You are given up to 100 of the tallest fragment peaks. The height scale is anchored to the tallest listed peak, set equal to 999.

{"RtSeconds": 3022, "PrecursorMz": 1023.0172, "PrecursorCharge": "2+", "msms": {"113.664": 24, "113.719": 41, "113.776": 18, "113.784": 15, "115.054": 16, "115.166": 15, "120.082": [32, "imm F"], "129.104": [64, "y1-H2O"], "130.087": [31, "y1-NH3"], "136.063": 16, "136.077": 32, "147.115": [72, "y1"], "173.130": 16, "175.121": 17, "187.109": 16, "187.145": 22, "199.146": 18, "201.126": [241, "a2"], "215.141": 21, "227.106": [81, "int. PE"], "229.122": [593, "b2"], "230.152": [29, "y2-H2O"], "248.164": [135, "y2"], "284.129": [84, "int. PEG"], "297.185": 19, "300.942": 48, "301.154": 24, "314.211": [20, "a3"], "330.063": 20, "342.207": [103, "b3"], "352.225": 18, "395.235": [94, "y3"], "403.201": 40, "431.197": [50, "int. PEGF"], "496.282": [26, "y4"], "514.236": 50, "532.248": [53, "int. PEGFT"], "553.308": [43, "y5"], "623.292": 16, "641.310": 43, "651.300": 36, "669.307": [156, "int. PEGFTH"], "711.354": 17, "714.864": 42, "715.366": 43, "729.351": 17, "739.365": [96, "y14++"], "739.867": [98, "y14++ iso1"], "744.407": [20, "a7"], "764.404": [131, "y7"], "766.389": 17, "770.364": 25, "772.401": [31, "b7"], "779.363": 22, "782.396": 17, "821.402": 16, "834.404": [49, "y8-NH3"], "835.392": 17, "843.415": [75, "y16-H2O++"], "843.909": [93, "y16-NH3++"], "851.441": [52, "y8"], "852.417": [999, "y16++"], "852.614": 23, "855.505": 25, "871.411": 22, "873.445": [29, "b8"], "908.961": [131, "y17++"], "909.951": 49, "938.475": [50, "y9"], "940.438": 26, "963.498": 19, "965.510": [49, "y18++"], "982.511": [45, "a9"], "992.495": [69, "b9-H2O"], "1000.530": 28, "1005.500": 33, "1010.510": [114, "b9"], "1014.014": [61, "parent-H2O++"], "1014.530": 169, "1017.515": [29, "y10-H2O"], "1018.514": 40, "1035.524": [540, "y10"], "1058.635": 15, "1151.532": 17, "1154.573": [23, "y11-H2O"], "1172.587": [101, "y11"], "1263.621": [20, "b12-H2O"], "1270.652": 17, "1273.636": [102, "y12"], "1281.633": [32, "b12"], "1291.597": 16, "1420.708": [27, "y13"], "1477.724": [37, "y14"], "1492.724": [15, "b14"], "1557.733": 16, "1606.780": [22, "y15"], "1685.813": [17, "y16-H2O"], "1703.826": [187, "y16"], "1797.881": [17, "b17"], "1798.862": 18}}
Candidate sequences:
  DLLPEGFTHPSSPNGTFTK (confident, 99%)
Molecular formula: C92H137N23O30
Calculated mass: 2043.9902 Da
Precursor mass error: +14.5 ppm
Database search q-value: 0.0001
Source protein: Isoleucine--tRNA ligase (ileS, A0A1D2JR27)
Taxon: Brochothrix thermosphacta
Neutral mass: 2044.020 Da

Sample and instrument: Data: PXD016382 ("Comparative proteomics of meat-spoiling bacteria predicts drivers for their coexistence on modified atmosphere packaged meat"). Sample details: material: bacterial cells; medium: meat simulation medium; time: exponential growth phase. The digest was prepared with trypsin. Precursors were fragmented using HCD; instrument: Q Exactive HF-X.